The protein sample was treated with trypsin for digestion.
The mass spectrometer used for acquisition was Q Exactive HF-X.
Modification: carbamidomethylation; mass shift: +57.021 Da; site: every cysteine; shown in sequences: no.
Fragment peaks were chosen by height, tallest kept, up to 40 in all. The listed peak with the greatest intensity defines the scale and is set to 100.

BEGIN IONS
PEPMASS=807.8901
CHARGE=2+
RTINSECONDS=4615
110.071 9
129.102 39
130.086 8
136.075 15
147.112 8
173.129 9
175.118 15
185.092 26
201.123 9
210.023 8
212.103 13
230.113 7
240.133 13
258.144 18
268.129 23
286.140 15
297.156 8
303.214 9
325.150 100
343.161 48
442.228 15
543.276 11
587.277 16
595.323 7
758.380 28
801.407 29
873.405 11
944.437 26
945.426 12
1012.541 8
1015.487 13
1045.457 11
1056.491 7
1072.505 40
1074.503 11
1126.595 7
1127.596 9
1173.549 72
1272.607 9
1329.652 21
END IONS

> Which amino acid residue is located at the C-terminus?
Lysine, symbol K.

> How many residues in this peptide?
Number of residues: 15.

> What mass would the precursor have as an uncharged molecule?
Evaluating 2 × (m/z − 1.00728) gives 1613.766 Da.

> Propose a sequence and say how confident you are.
(ac)-AATGVTGAADYYERK
Reliability: 0.99
Runners-up: n/a

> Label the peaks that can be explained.
147.112 y1 +K
303.214 y2 +R
595.323 y4 +YE
758.380 y5 +Y
873.405 y6 +D
944.437 y7 +A
1015.487 y8 +A
1072.505 y9 +G
1173.549 y10 +T
587.277 y10²⁺
1272.607 y11 +V
1329.652 y12 +G
185.092 b2 +(ac)-AA
286.140 b3 +T
343.161 b4 +G
442.228 b5 +V
543.276 b6 +T
129.102 y1-H2O
130.086 y1-NH3
268.129 b3-H2O
325.150 b4-H2O
258.144 a3
173.129 int VT-CO
201.123 int VT
212.103 int ATG-H2O
230.113 int ATG
136.075 imm(Y)

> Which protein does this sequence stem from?
Uncharacterized protein (DPMN_064099, A0A9D4CC58, Dreissena polymorpha), residues 2 to 16.

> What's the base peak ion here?
Identity of m/z 325.150: b4-H2O - the first 4 residues (AATG), charge 1+ after loss of water.

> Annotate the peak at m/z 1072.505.
Ion: y9. m/z: 1072.505. Corresponds to the last 9 residues (GAADYYERK), charge 1+.